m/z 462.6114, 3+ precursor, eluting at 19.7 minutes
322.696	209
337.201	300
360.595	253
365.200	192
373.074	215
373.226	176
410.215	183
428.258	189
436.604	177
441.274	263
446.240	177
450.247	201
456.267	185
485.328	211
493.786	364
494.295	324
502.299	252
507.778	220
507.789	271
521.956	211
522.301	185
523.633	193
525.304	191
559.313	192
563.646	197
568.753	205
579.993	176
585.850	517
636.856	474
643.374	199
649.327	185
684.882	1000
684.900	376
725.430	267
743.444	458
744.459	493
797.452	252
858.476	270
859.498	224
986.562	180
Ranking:
#1 SKIAKDPSWIIK | very likely, 90%
Modifications: none
Chemical formula: C65H108N16O17
Precursor mass error: +3.3 ppm
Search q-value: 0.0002
Source protein: Presequence protease, mitochondrial (Pitrm1, Q8K411)
Location: 1025-1036
What each peak is: 743.444 is y6, 858.476 is y7, 986.562 is y8, 493.786 is y8 2+, 585.850 is y10 2+, 643.374 is b6, 725.430 is y6-H2O

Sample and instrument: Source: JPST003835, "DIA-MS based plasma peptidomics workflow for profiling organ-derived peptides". Taxonomy: Mus musculus. Sample conditions: material: liver; extract: endogenous peptide extract. Peptides analyzed as is, no protease digest. Instrument of acquisition: timsTOF HT.